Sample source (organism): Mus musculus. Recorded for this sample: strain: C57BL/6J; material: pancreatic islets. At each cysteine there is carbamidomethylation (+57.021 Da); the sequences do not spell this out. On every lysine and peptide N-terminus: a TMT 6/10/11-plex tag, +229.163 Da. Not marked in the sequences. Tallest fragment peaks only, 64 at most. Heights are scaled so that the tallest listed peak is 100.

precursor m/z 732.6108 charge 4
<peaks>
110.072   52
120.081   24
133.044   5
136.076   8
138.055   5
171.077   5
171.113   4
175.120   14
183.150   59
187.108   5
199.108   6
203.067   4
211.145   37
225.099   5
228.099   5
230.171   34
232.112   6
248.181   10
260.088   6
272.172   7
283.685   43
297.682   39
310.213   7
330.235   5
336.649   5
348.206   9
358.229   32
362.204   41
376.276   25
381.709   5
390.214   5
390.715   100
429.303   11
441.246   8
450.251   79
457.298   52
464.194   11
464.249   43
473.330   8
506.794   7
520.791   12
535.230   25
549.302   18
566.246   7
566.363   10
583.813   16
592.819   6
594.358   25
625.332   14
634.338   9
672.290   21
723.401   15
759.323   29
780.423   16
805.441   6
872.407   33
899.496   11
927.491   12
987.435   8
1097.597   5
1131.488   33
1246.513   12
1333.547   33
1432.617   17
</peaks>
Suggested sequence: QVHEGFLGSTPIVSN(+0.98)GSDLSHACER
Chance of being right: 99%
Modified residues: deamidation on N15
Elemental formula: C121[13C]4H196N35[15N]O43S
Mass error: +2.0 ppm
Protein: Neutral amino acid uniporter 4 (Slc36a4, Q8CH36)
Observed mass: 2926.414 Da
Order not shown by the fragments: T10-I12, G16-S17, C23-E24
Fragment annotation: imm H (110.072), imm F (120.081), imm C(cam) (133.044), internal-LG (171.113), y1 (175.120), internal-PI-CO (183.150), internal-VS (187.108), internal-TP (199.108), internal-SN(+0.98) (203.067), internal-PI (211.145), internal-SH (225.099), whole tag (230.171), internal-SN(+0.98)G (260.088), b3^2 (297.682), internal-PIV (310.213), a1 (330.235), y5^2 (336.649), b1 (358.229), b4^2 (362.204), b5-H2O^2 (381.709), b5^2 (390.715), a2 (429.303), b2 (457.298), y3 (464.194), b6^2 (464.249), b7^2 (520.791), y4 (535.230), b8^2 (549.302), y10^2 (566.246), a3 (566.363), b9-H2O^2 (583.813), b9^2 (592.819), b3 (594.358), b10-H2O^2 (634.338), y5 (672.290), b4 (723.401), y6 (759.323), b5 (780.423), y7 (872.407), a6 (899.496), b6 (927.491), y8 (987.435), b8 (1097.597), y10 (1131.488), y11 (1246.513), y12 (1333.547), y13 (1432.617)